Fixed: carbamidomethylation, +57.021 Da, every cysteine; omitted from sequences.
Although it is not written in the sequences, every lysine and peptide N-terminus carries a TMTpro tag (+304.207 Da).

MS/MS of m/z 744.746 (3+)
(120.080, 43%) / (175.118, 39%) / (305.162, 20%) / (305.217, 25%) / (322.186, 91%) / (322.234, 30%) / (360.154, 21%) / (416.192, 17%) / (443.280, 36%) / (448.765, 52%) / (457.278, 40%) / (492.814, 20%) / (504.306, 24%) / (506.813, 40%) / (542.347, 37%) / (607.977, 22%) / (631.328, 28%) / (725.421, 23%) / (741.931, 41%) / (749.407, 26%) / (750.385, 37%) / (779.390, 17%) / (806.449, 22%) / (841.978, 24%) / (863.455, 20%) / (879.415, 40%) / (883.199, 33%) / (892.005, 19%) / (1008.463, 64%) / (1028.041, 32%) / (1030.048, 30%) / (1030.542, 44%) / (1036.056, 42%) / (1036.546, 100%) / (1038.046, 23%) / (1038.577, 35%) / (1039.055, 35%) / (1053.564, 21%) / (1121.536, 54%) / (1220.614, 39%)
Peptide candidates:
* RPINQVVLEEEAVEFR, 0.99
Theoretical neutral mass: 2231.2235 Da | Share of listed intensity explained: 46% | Bond coverage: 10 of 15 | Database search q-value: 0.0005 | Source protein: Roundabout homolog 2 (ROBO2, Q9HCK4) | Residues: 230-245 | Neutral mass: 2231.216 Da | Residues the ladder does not order: R1-Q5, V13-E14
Interpreted peaks: 175.12 -> y1 | 322.19 -> y2 | 750.39 -> y6 | 879.42 -> y7 | 1008.46 -> y8 | 1121.54 -> y9 | 1220.61 -> y10 | 457.28 -> b5++ | 506.81 -> b6++ | 741.93 -> b10++ | 806.45 -> b11++ | 841.98 -> b12++ | 305.16 -> y2-NH3 | 448.77 -> b5-NH3++ | 120.08 -> imm(F)

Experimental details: Taxon: Homo sapiens. Sample conditions: run type: fraction series; material: spinal cord tissue; extract: high-pH reversed-phase peptide fraction; fraction: 60. The enzyme used for digestion was trypsin. For these measurements the instrument was Orbitrap Astral and fragmentation was done by HCD.